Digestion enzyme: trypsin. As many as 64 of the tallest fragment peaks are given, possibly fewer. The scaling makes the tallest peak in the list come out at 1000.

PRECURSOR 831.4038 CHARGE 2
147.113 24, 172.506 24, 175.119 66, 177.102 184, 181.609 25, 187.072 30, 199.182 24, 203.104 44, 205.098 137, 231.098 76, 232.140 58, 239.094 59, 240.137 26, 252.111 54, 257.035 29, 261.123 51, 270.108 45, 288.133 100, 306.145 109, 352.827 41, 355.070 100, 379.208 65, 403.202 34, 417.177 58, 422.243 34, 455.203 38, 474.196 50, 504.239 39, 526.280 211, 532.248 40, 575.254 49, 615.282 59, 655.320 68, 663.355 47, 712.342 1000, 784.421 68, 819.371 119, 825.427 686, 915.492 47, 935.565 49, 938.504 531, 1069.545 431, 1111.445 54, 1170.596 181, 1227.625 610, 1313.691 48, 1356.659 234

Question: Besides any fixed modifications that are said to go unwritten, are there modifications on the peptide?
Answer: None.

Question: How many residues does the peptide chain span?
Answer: The peptide is 15 residues long.

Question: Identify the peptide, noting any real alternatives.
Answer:
#1 GFTEGTMLIGEFFGR: 99%

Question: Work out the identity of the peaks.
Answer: y1 +R 175.119 | y2 +G 232.140 | y3 +F 379.208 | y4 +F 526.280 | y5 +E 655.320 | y6 +G 712.342 | y7 +I 825.427 | y8 +L 938.504 | y9 +M 1069.545 | y10 +T 1170.596 | y11 +G 1227.625 | y12 +E 1356.659 | b2 +GF 205.098 | b3 +T 306.145 | b3-H2O 288.133 | b4-H2O 417.177 | b5-H2O 474.196 | b8-H2O 819.371 | a2 177.102 | internal-EG 187.072 | internal-TE-CO 203.104 | internal-TE 231.098 | internal-GTML 403.202

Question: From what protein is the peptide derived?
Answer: Leucine--tRNA ligase, cytoplasmic (At1g09620, F4I116), residues 474 to 488; number of other genes with the same peptide: 4.

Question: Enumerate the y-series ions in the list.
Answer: y1, y2, y3, y4, y5, y6, y7, y8, y9, y10, y11 and y12.